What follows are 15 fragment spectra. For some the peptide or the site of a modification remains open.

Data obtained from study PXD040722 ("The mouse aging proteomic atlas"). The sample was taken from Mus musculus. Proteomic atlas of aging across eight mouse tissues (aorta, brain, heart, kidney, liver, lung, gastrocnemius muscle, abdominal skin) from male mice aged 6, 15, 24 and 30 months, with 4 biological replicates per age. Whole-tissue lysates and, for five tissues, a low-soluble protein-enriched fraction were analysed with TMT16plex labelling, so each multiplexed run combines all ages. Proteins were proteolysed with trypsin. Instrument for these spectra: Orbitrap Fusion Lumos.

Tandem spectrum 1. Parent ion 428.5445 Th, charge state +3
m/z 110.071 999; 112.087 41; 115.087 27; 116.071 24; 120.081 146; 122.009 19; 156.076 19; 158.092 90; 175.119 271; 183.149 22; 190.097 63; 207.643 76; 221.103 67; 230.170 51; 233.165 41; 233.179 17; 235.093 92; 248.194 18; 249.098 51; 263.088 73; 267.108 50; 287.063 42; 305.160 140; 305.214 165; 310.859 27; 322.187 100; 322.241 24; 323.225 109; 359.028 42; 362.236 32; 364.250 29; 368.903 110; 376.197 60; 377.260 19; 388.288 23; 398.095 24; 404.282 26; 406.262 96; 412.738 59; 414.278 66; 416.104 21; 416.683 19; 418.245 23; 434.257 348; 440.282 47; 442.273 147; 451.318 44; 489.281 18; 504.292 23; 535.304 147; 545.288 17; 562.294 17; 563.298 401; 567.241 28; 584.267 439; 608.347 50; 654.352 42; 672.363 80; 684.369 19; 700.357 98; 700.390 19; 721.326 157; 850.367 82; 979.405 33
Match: [+304.2071]-EEHC[+45.9877]LFR - 75%; else [+304.2071]-EEHC[+45.9877]IFR - 15%
The I/L forms fit the peaks equally well.
Annotated peaks for the first candidate: 110.071 -> Imm-H, 112.087 -> Imm-R-NH3, 120.081 -> Imm-F, 158.092 -> y1-NH3, 175.119 -> y1, 235.093 -> C[+45.9877]L-CO internal, 249.098 -> EH-H2O internal, 263.088 -> C[+45.9877]L internal, 267.108 -> EH internal, 287.063 -> HC[+45.9877] internal, 305.160 -> y2-NH3, 305.214 -> whole tag, 322.187 -> y2, 398.095 -> EHC[+45.9877]-H2O internal, 406.262 -> a1, 416.104 -> EHC[+45.9877] internal, 416.683 -> y6-H2O 2+, 418.245 -> y3-NH3, 434.257 -> b1, 535.304 -> a2, 545.288 -> b2-H2O, 563.298 -> b2, 567.241 -> y4-NH3, 584.267 -> y4, 672.363 -> a3, 700.357 -> b3, 721.326 -> y5, 850.367 -> y6

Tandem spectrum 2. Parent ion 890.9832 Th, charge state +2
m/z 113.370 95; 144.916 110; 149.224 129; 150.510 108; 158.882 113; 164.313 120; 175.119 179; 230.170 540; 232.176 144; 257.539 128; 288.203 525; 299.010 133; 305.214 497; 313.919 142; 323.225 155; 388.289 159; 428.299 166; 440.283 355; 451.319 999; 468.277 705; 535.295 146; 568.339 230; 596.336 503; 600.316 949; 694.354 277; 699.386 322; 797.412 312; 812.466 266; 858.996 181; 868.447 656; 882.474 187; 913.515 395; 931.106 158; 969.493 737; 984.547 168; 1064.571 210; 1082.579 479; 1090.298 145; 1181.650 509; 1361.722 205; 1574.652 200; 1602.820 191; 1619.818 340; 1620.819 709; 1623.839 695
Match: [+304.2071]-YQSNATLVC[+45.9877]K[+304.2071] - 90%
Annotated peaks: 305.214 -> whole tag, 440.283 -> a1, 451.319 -> y1, 468.277 -> b1, 568.339 -> a2, 596.336 -> b2, 600.316 -> y2, 699.386 -> y3, 797.412 -> b4, 812.466 -> y4, 868.447 -> b5, 882.474 -> precursor-NH3 2+, 913.515 -> y5, 969.493 -> b6, 984.547 -> y6, 1064.571 -> b7-H2O, 1082.579 -> b7, 1181.650 -> b8

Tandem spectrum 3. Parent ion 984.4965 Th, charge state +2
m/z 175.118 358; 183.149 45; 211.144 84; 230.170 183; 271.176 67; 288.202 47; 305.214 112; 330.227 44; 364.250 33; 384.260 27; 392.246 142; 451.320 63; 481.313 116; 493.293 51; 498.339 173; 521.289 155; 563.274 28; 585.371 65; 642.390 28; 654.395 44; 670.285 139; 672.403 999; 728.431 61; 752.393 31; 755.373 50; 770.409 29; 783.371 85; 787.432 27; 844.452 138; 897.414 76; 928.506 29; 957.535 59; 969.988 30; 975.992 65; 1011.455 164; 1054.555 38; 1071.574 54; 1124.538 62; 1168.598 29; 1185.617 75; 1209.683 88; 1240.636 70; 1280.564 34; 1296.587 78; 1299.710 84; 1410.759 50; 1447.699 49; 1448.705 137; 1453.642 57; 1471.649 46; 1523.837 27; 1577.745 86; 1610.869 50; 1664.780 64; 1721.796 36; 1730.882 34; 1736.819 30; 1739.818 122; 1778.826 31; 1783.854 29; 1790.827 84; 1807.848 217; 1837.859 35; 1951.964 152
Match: [+304.2071]-SEC[+45.9877]LNNIGDSSPLIR - 90%
Annotated peaks: 175.118 -> y1, 183.149 -> PL-CO internal, 211.144 -> PL internal, 271.176 -> y2-NH3, 288.202 -> y2, 305.214 -> whole tag, 364.250 -> a1, 384.260 -> y3-NH3, 392.246 -> b1, 481.313 -> y4-NH3, 493.293 -> a2, 498.339 -> y4, 521.289 -> b2, 585.371 -> y5, 654.395 -> y6-H2O, 670.285 -> b3, 672.403 -> y6, 755.373 -> a4, 770.409 -> y7-NH3, 783.371 -> b4, 787.432 -> y7, 844.452 -> y8, 897.414 -> b5, 957.535 -> y9, 1011.455 -> b6, 1054.555 -> y10-NH3, 1071.574 -> y10, 1124.538 -> b7, 1168.598 -> y11-NH3, 1185.617 -> y11, 1296.587 -> b9, 1447.699 -> y13

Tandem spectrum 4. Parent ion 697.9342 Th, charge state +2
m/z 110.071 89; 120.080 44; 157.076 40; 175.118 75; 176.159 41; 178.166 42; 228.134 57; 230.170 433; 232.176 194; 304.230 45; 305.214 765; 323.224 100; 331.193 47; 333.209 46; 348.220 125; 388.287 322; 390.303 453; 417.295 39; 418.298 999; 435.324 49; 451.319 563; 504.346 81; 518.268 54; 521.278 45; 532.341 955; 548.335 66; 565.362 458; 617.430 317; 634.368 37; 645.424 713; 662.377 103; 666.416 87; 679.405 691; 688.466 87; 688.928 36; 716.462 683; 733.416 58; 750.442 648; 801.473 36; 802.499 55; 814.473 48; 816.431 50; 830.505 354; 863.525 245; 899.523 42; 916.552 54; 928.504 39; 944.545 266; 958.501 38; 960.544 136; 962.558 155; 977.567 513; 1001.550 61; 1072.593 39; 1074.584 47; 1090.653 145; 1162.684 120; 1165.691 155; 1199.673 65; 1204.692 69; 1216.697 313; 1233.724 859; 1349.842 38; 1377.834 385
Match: (tmtpro)-LNLANNK(tmtpro) - 99%
Annotated peaks: 228.134 -> NL internal, 305.214 -> whole tag, 390.303 -> a1, 418.298 -> b1, 451.319 -> y1, 504.346 -> a2, 532.341 -> b2, 548.335 -> y2-NH3, 565.362 -> y2, 617.430 -> a3, 645.424 -> b3, 662.377 -> y3-NH3, 679.405 -> y3, 688.466 -> a4, 688.928 -> precursor-H2O 2+, 716.462 -> b4, 733.416 -> y4-NH3, 750.442 -> y4, 830.505 -> b5, 863.525 -> y5, 916.552 -> a6, 944.545 -> b6, 960.544 -> y6-NH3, 977.567 -> y6

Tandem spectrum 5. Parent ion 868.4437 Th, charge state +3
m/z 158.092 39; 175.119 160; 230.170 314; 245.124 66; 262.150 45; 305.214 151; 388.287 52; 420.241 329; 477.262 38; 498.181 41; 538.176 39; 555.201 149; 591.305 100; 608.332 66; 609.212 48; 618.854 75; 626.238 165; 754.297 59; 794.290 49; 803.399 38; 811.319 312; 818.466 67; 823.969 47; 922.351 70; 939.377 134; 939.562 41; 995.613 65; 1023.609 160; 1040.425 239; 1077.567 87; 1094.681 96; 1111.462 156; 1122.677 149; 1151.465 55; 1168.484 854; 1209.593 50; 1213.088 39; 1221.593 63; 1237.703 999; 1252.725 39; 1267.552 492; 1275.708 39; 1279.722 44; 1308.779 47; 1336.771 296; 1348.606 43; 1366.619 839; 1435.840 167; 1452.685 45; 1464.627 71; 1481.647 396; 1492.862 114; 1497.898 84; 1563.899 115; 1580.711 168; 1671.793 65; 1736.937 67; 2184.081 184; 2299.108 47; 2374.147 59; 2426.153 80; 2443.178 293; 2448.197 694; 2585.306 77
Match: [+304.2071]-DGNK[+304.2071]VDVVGATQGQAGSC[+45.9877]SR - 90%
Annotated peaks: 158.092 -> y1-NH3, 175.119 -> y1, 245.124 -> y2-NH3, 262.150 -> y2, 305.214 -> whole tag, 420.241 -> b1, 477.262 -> b2, 498.181 -> y4, 538.176 -> y5-NH3, 555.201 -> y5, 591.305 -> b3, 609.212 -> y6-NH3, 626.238 -> y6, 754.297 -> y7, 794.290 -> y8-NH3, 811.319 -> y8, 823.969 -> b11-H2O 2+, 922.351 -> y9-NH3, 939.377 -> y9, 995.613 -> a4, 1023.609 -> b4, 1040.425 -> y10, 1094.681 -> a5, 1111.462 -> y11, 1122.677 -> b5, 1151.465 -> y12-NH3, 1168.484 -> y12, 1237.703 -> b6, 1267.552 -> y13, 1308.779 -> a7, 1336.771 -> b7, 1348.606 -> y14-H2O, 1366.619 -> y14, 1435.840 -> b8, 1464.627 -> y15-NH3, 1481.647 -> y15, 1492.862 -> b9, 1563.899 -> b10, 1580.711 -> y16, 2184.081 -> y19

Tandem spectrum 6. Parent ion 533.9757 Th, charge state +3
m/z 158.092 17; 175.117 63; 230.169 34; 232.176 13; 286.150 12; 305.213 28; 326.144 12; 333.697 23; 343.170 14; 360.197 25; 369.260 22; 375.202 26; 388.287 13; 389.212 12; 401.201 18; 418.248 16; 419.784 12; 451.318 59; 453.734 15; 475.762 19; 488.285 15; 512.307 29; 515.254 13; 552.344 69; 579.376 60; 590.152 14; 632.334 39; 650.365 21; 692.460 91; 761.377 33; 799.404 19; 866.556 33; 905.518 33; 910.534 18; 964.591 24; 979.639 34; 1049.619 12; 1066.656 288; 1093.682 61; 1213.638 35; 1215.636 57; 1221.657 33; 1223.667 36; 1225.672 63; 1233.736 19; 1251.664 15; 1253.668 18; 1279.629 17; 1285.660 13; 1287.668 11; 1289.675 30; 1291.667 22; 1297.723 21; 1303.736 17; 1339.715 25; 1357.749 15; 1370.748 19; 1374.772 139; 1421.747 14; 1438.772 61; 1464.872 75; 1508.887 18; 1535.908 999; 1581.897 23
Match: (tmtpro)-K(tmtpro)ELNM(ox)GQR - 90%
Annotated peaks: 158.092 -> y1-NH3, 175.117 -> y1, 286.150 -> y2-NH3, 305.213 -> whole tag, 343.170 -> y3-NH3, 360.197 -> y3, 369.260 -> b1 2+, 799.404 -> y7-CH4SO, 866.556 -> b2, 979.639 -> b3, 1093.682 -> b4, 1233.736 -> b6-CH4SO

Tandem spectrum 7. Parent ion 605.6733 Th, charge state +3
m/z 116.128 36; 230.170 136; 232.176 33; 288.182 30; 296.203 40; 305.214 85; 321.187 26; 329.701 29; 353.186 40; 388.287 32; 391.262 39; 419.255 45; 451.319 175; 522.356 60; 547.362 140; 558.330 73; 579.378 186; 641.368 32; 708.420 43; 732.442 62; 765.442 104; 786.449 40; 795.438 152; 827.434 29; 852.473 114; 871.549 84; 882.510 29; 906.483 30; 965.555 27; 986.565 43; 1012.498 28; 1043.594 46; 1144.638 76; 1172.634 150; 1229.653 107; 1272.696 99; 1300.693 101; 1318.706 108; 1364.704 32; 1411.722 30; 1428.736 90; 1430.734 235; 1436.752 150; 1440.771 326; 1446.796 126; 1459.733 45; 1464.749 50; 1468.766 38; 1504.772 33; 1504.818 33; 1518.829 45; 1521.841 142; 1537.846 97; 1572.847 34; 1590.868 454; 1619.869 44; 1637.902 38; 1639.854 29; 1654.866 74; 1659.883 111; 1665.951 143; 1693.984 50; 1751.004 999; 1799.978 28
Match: (tmtpro)-NRM(ox)QLSGEGAK(tmtpro) - 99%
Annotated peaks: 288.182 -> b2 2+, 305.214 -> whole tag, 353.186 -> b3-NH3 2+, 391.262 -> a1, 419.255 -> b1, 451.319 -> y1, 522.356 -> y2, 547.362 -> a2, 558.330 -> b2-NH3, 579.378 -> y3, 708.420 -> y4, 765.442 -> y5, 786.449 -> b4-CH4SO, 852.473 -> y6, 965.555 -> y7, 986.565 -> b6-CH4SO, 1043.594 -> b7-CH4SO, 1172.634 -> b8-CH4SO, 1229.653 -> b9-CH4SO, 1300.693 -> b10-CH4SO

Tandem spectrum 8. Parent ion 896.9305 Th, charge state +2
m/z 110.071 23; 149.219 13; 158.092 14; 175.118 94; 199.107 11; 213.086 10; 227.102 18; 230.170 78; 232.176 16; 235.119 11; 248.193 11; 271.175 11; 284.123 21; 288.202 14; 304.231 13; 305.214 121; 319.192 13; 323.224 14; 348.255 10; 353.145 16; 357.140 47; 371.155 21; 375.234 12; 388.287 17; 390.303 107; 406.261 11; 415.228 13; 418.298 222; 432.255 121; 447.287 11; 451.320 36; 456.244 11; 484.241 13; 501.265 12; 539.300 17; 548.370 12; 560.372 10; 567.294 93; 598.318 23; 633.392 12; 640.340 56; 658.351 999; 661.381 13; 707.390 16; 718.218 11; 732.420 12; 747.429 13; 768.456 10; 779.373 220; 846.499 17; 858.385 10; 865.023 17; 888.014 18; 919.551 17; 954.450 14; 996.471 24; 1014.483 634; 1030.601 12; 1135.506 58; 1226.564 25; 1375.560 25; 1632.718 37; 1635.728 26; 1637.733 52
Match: [+304.2071]-IC[+45.9877]PDPGSDPEGSLR - 90%
Annotated peaks: 158.092 -> y1-NH3, 175.118 -> y1, 199.107 -> PE-CO internal, 213.086 -> PD internal, 227.102 -> PE internal, 271.175 -> y2-NH3, 284.123 -> PEG internal, 288.202 -> y2, 305.214 -> whole tag, 357.140 -> DPGS internal, 371.155 -> PEGS internal, 375.234 -> y3, 390.303 -> a1, 415.228 -> y4-NH3, 418.298 -> b1, 432.255 -> y4, 484.241 -> PEGSL internal, 539.300 -> a2, 567.294 -> b2, 640.340 -> y6-H2O, 658.351 -> y6, 779.373 -> b4, 996.471 -> y10-H2O, 1014.483 -> y10, 1135.506 -> b8, 1226.564 -> y12, 1375.560 -> y13

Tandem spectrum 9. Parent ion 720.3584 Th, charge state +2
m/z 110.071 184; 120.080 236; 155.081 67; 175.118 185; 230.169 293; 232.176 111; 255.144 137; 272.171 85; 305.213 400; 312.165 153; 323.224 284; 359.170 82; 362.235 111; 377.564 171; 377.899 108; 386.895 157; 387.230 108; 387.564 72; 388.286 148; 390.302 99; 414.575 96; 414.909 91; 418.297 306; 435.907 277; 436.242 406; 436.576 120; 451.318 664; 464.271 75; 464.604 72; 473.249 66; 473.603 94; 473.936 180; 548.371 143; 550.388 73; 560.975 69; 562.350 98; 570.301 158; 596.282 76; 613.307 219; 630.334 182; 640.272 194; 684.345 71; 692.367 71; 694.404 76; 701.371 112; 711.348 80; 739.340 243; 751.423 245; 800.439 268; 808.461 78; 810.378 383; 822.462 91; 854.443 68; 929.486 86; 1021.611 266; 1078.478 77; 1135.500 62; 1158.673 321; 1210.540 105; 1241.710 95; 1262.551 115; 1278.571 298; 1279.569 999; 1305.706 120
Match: [+304.2071]-GC[+45.9877]EVAPGFGPR - 90%
Annotated peaks: 120.080 -> Imm-F, 175.118 -> y1, 255.144 -> y2-NH3, 272.171 -> y2, 305.213 -> whole tag, 312.165 -> y3-NH3, 359.170 -> PGFG internal, 362.235 -> b1, 613.307 -> y6-NH3, 630.334 -> y6, 640.272 -> b3, 684.345 -> y7-NH3, 701.371 -> y7, 711.348 -> precursor-H2O 2+, 739.340 -> b4, 800.439 -> y8, 810.378 -> b5, 929.486 -> y9, 1078.478 -> y10

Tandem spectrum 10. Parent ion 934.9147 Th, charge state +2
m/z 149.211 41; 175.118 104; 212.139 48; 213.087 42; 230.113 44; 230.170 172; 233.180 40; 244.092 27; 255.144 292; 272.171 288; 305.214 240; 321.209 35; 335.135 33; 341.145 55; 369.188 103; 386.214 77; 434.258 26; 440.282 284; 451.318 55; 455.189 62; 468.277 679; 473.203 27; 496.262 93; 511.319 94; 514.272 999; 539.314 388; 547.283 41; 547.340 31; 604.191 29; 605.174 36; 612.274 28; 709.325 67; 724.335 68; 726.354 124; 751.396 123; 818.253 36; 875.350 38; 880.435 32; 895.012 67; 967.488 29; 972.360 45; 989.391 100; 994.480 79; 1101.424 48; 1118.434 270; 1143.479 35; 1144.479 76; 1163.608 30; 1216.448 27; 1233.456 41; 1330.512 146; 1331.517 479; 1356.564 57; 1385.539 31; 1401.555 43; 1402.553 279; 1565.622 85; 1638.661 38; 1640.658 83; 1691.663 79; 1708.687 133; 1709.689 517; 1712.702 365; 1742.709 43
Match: [+304.2071]-YAPDENC[+45.9877]PDQNPR - 90%
Annotated peaks: 175.118 -> y1, 213.087 -> PD internal, 244.092 -> EN internal, 255.144 -> y2-NH3, 272.171 -> y2, 305.214 -> whole tag, 341.145 -> PDQ internal, 369.188 -> y3-NH3, 386.214 -> y3, 440.282 -> a1, 455.189 -> PDQN internal, 468.277 -> b1, 496.262 -> y4-H2O, 511.319 -> a2, 514.272 -> y4, 539.314 -> b2, 612.274 -> y5-NH3, 709.325 -> y6-NH3, 726.354 -> y6, 751.396 -> b4, 875.350 -> y7, 880.435 -> b5, 972.360 -> y8-NH3, 989.391 -> y8, 994.480 -> b6, 1118.434 -> y9, 1143.479 -> b7, 1233.456 -> y10, 1330.512 -> y11, 1401.555 -> y12

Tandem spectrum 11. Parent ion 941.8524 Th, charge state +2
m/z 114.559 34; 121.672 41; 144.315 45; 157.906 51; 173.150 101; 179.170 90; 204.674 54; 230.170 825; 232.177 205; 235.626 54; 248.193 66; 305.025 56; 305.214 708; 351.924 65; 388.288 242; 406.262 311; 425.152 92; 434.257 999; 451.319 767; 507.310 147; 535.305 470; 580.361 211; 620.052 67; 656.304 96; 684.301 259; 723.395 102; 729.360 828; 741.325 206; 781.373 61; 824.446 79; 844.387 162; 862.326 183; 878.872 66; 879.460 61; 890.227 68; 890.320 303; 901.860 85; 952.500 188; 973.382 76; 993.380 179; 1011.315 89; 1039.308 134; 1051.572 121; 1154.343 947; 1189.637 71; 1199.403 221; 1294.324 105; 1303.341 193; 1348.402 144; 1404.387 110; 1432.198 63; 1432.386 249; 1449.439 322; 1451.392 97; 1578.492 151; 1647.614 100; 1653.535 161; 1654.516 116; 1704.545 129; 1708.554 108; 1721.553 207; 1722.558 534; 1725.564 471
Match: [+304.2071]-ETC[+45.9877]GC[+45.9877]C[+45.9877]DC[+45.9877]EK[+304.2071] - 90%
Annotated peaks: 305.214 -> whole tag, 406.262 -> a1, 434.257 -> b1, 451.319 -> y1, 507.310 -> a2, 535.305 -> b2, 580.361 -> y2, 656.304 -> a3, 684.301 -> b3, 729.360 -> y3, 741.325 -> b4, 844.387 -> y4, 862.326 -> a5, 890.320 -> b5, 993.380 -> y5, 1039.308 -> b6, 1154.343 -> b7, 1199.403 -> y7, 1303.341 -> b8, 1348.402 -> y8, 1404.387 -> a9, 1432.386 -> b9, 1449.439 -> y9

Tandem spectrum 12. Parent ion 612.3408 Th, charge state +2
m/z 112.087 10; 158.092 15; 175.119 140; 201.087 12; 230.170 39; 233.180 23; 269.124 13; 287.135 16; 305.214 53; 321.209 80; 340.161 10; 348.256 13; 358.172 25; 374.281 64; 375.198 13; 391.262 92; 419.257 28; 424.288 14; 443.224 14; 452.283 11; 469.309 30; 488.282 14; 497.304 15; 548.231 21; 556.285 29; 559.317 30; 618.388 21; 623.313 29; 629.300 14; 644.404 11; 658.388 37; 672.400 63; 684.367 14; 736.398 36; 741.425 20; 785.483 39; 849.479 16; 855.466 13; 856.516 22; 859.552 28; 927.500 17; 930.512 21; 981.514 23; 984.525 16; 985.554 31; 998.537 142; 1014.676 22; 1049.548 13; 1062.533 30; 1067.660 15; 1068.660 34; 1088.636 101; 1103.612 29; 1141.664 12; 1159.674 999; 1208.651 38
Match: (tmtpro)-NM(ox)GIIAER - 99%
Annotated peaks: 112.087 -> Imm-R-NH3, 158.092 -> y1-NH3, 175.119 -> y1, 287.135 -> y2-NH3, 305.214 -> whole tag, 358.172 -> y3-NH3, 375.198 -> y3, 391.262 -> a1, 419.257 -> b1, 488.282 -> y4, 559.317 -> b3-CH4SO, 623.313 -> b3, 658.388 -> y6, 672.400 -> b4-CH4SO, 736.398 -> b4, 741.425 -> y7-CH4SO, 785.483 -> b5-CH4SO, 849.479 -> b5, 856.516 -> b6-CH4SO

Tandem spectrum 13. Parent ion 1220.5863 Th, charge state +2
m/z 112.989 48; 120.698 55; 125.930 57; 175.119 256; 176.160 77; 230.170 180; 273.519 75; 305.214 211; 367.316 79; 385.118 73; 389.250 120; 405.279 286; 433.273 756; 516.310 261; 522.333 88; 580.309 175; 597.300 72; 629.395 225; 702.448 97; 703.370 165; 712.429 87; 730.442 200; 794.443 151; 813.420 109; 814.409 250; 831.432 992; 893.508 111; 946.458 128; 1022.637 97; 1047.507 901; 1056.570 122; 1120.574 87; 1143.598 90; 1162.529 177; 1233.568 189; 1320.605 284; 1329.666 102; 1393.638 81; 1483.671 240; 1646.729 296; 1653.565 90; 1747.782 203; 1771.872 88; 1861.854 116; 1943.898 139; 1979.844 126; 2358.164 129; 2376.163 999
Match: (tmtpro)-QM(ox)LTYYSADTDQGQELTR - 99%
Annotated peaks: 175.119 -> y1, 305.214 -> whole tag, 389.250 -> y3, 405.279 -> a1, 433.273 -> b1, 516.310 -> b2-CH4SO, 580.309 -> b2, 629.395 -> b3-CH4SO, 703.370 -> y6, 730.442 -> b4-CH4SO, 794.443 -> b4, 813.420 -> y7-H2O, 814.409 -> y7-NH3, 831.432 -> y7, 893.508 -> b5-CH4SO, 946.458 -> y8, 1047.507 -> y9, 1056.570 -> b6-CH4SO, 1120.574 -> b6, 1143.598 -> b7-CH4SO, 1162.529 -> y10, 1233.568 -> y11, 1320.605 -> y12, 1329.666 -> b9-CH4SO, 1483.671 -> y13, 1646.729 -> y14, 1747.782 -> y15, 1943.898 -> y17-CH4SO

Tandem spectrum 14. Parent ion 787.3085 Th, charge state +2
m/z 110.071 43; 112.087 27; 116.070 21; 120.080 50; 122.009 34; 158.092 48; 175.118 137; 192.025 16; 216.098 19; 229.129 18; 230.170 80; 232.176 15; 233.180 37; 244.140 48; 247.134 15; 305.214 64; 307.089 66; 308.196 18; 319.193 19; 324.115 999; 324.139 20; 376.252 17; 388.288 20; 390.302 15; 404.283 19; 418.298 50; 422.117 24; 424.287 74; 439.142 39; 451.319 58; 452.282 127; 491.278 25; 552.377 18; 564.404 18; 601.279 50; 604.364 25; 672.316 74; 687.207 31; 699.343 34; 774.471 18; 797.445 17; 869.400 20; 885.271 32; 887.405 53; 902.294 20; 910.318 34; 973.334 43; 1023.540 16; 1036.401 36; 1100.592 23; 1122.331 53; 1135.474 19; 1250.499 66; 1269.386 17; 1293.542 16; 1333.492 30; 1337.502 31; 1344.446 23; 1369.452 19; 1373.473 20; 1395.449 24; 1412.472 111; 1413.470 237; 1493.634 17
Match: [+304.2071]-FC[+45.9877]ANTC[+45.9877]VDC[+45.9877]R - 90%
Annotated peaks: 112.087 -> Imm-R-NH3, 120.080 -> Imm-F, 158.092 -> y1-NH3, 175.118 -> y1, 216.098 -> NT internal, 305.214 -> whole tag, 307.089 -> y2-NH3, 324.115 -> y2, 422.117 -> y3-NH3, 424.287 -> a1, 439.142 -> y3, 452.282 -> b1, 601.279 -> b2, 672.316 -> b3, 687.207 -> y5, 869.400 -> b5-H2O, 885.271 -> y7-NH3, 887.405 -> b5, 902.294 -> y7, 973.334 -> y8, 1036.401 -> b6, 1122.331 -> y9, 1135.474 -> b7, 1250.499 -> b8

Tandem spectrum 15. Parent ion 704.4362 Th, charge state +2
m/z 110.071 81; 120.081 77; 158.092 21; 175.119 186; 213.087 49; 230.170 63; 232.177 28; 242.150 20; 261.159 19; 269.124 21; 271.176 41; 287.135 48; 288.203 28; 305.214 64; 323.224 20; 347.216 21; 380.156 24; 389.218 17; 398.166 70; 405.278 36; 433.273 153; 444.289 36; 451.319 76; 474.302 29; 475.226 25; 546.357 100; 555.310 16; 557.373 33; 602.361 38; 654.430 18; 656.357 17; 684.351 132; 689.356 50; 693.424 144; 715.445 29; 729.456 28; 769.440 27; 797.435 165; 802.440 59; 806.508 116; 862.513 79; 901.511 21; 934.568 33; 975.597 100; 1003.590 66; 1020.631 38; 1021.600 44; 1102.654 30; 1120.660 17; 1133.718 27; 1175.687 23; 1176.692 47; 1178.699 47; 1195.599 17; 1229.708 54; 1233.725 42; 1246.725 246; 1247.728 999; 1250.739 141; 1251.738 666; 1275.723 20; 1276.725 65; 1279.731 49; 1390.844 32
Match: (tmtpro)-QIFIQSVIR - 99%
Annotated peaks: 120.081 -> Imm-F, 158.092 -> y1-NH3, 175.119 -> y1, 271.176 -> y2-NH3, 288.203 -> y2, 305.214 -> whole tag, 389.218 -> FIQ internal, 405.278 -> a1, 433.273 -> b1, 474.302 -> y4, 546.357 -> b2, 602.361 -> y5, 693.424 -> b3, 715.445 -> y6, 806.508 -> b4, 862.513 -> y7, 934.568 -> b5, 975.597 -> y8, 1003.590 -> b6-H2O, 1021.600 -> b6, 1102.654 -> b7-H2O, 1120.660 -> b7